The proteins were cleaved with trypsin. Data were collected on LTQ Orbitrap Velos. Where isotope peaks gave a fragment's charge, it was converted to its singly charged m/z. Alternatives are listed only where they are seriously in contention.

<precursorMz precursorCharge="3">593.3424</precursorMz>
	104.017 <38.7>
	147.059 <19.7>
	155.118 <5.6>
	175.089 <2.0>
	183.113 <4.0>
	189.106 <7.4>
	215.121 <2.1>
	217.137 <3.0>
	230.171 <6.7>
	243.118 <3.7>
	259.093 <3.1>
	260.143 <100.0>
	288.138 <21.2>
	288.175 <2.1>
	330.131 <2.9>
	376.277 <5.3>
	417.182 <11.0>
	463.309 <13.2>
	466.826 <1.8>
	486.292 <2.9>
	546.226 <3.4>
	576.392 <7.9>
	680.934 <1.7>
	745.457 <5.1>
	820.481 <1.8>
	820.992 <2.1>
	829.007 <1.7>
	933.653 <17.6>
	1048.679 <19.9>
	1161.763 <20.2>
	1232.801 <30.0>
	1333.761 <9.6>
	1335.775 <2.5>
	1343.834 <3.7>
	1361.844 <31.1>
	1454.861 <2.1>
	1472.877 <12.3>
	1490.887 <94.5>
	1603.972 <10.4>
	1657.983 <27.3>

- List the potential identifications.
  C[+71.0371]IEEAIDK[+229.1629]LSK[+229.1629]
Conf.: secure, 99%

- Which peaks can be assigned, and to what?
  y1	376.28
y2	463.31
y3	576.39
y4	933.65
y5	1048.68
y6	1161.76
y7	1232.80
y8	1361.84
y9	1490.89
y10	1603.97
b2	288.14
b3	417.18
b4	546.23
y8-H2O	1343.83
y9-H2O	1472.88
a1	147.06
a2	260.14
int(EE)	259.09
int(EEA)	330.13
tag ion	230.17

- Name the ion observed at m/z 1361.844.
  Peak at m/z 1361.844, assigned y8: the last 8 residues (EAIDKLSK), charge 1+.